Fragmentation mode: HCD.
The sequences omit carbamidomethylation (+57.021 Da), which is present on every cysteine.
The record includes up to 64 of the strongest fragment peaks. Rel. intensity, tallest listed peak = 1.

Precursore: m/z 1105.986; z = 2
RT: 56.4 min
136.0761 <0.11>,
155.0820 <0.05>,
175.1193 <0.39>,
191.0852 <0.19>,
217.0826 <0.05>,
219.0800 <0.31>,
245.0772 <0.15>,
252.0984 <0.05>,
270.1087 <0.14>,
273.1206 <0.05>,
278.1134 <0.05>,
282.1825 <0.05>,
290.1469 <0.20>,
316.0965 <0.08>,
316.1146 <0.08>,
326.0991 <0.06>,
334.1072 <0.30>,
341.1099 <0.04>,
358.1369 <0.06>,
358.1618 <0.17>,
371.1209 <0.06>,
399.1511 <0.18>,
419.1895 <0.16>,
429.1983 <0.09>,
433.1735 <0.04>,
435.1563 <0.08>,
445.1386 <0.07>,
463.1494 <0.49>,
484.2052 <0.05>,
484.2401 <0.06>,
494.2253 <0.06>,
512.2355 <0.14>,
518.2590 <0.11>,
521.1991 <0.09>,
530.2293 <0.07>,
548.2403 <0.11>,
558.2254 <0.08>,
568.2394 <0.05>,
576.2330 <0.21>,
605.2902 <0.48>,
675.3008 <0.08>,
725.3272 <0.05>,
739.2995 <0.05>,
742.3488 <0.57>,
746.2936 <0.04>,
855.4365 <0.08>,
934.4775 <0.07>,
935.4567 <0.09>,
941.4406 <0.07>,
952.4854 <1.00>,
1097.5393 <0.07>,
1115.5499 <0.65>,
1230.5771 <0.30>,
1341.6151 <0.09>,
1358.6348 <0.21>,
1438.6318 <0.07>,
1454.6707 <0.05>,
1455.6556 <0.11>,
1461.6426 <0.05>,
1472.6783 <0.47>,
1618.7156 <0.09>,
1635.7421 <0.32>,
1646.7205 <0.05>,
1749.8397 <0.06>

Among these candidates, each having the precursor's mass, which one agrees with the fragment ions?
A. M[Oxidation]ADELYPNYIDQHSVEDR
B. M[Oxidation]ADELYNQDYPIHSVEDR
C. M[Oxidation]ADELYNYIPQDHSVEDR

Selected: B, M[Oxidation]ADELYNQDYPIHSVEDR.

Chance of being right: 0.99
Fragment matches: 952.4854 [y(8)], 1115.5499 [y(9)], 742.3488 [y(6)], 463.1494 [b(4)], 605.2902 [y(5)], 1472.6783 [y(12)], 175.1193 [y(1)], 1635.7421 [y(13)], 219.0800 [b(2)], 334.1072 [b(3)], 1230.5771 [y(10)], 576.2330 [b(5)], 1358.6348 [y(11)], 290.1469 [y(2)], 191.0852 [a(2)], 399.1511 [b(4)-CH4SO], 358.1618 [internal DEL], 419.1895 [y(3)], 245.0772 [internal DE], 270.1087 [b(3)-CH4SO], 512.2355 [b(5)-CH4SO], 1455.6556 [y(12)-NH3], 518.2590 [y(4)], 136.0761 [imm. Y], 548.2403 [a(5)], 1618.7156 [y(13)-NH3], 429.1983 [internal ADEL], 1341.6151 [y(11)-NH3], 521.1991 [internal YNQD], 935.4567 [y(8)-NH3], 316.1146 [internal ADE], 855.4365 [y(7)], 558.2254 [b(5)-H2O], 316.0965 [b(3)-H2O], 675.3008 [b(6)-CH4SO], 435.1563 [a(4)], 934.4775 [y(8)-H2O], 445.1386 [b(4)-H2O], 1097.5393 [y(9)-H2O], 358.1369 [internal NQD], 217.0826 [internal DE-CO], 1454.6707 [y(12)-H2O], 739.2995 [b(6)], 278.1134 [internal YN], 155.0820 [b(2)-CH4SO], 273.1206 [y(2)-NH3], 725.3272 [y(6)-NH3]